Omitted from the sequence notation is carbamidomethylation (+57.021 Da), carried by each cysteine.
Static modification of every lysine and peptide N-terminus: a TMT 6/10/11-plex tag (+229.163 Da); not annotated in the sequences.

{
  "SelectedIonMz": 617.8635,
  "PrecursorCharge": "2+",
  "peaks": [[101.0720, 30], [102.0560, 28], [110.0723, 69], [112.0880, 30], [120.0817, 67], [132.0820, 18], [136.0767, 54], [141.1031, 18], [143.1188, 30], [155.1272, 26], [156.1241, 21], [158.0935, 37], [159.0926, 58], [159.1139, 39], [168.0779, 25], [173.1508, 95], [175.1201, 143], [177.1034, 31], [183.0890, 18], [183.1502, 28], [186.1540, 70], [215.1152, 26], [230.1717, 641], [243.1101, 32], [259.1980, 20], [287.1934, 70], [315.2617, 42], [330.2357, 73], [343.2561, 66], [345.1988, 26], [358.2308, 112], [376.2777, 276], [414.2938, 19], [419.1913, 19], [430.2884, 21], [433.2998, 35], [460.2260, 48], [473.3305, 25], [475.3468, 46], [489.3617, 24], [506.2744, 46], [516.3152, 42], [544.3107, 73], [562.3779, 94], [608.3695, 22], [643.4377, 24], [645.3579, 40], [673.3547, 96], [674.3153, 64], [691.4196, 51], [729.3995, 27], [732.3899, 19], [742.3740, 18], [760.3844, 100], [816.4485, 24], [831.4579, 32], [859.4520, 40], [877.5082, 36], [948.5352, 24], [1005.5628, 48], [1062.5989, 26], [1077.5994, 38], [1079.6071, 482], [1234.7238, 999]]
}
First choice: GAWESVK - 0.99
Modifications: only the fixed ones
Molecular formula: C51[13C]8H93N11[15N]2O15
Theoretical neutral mass: 1233.7123 Da
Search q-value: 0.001
From protein: NAD-glutamate dehydrogenase (gudB, Q0KBX7)
Location: 966-972
Residues the ladder does not order: none
Marked peaks:
  102.06 immonium E
  159.09 immonium W
  230.17 intact tag
  259.20 a1
  287.19 b1
  330.24 a2
  358.23 b2
  376.28 y1
  475.35 y2
  516.32 a3
  544.31 b3
  562.38 y3
  645.36 a4
  673.35 b4
  691.42 y4
  732.39 a5
  742.37 b5-H2O
  760.38 b5
  831.46 a6
  859.45 b6
  877.51 y5
  948.54 y6
  1234.72 precursor

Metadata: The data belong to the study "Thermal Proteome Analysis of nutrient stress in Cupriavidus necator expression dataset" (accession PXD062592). Sampled organism(s): Cupriavidus necator H16. The proteins had been digested by trypsin. Acquired on Q Exactive. Fragments with a clear isotope pattern were recalculated as singly charged ions.